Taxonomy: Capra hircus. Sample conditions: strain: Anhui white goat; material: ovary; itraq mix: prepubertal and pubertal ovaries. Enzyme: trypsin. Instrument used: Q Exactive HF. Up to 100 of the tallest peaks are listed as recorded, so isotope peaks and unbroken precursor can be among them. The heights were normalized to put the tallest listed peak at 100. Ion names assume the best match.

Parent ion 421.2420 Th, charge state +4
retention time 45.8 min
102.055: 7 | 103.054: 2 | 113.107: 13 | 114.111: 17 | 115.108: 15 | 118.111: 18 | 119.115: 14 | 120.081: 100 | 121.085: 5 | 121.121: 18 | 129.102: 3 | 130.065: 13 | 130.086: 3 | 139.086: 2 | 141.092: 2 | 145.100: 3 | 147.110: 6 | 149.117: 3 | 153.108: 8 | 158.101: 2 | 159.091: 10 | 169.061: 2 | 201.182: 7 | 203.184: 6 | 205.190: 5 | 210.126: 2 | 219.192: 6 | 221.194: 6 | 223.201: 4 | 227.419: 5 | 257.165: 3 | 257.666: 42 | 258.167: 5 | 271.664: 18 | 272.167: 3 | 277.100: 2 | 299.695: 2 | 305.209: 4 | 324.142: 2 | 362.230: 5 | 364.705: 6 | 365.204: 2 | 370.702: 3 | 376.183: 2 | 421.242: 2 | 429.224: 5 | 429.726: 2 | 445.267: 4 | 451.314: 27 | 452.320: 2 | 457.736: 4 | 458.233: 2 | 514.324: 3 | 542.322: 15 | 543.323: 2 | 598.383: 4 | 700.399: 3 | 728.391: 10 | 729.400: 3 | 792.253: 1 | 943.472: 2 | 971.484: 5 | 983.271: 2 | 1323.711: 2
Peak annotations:
y1 +K[iTRAQ8plex]	451.314
y2 +F	598.383
y2²⁺	299.695
b1 +[iTRAQ8plex]-G	362.230
b2 +T[Dehydrated]	445.267
b3 +P	542.322
b4 +W	728.391
b7 +EGG	971.484
a3	514.324
a4	700.399
p⁴⁺	421.242
E immonium	102.055
W immonium	159.091
tag ion	305.209
tag reporter	113.107
tag reporter	114.111
tag reporter	115.108
tag reporter	118.111
tag reporter	119.115
tag reporter	121.121
y1 M+1	452.320
b3 M+1	543.323
b4 M+1	729.400
Leading candidate: [iTRAQ8plex]-GT[Dehydrated]PWEGGLFK[iTRAQ8plex], 90%
Mods: an iTRAQ 8-plex tag on the N-terminus, dehydration on T2 and an iTRAQ 8-plex tag on K10 | Formula: C66[13C]14H120N18[15N]2O19 | Calculated mass: 1680.9449 Da | Precursor error: -3.6 ppm | Backbone bonds with an ion: 7 of 9 | Order not fixed by the main ion series: E5-G7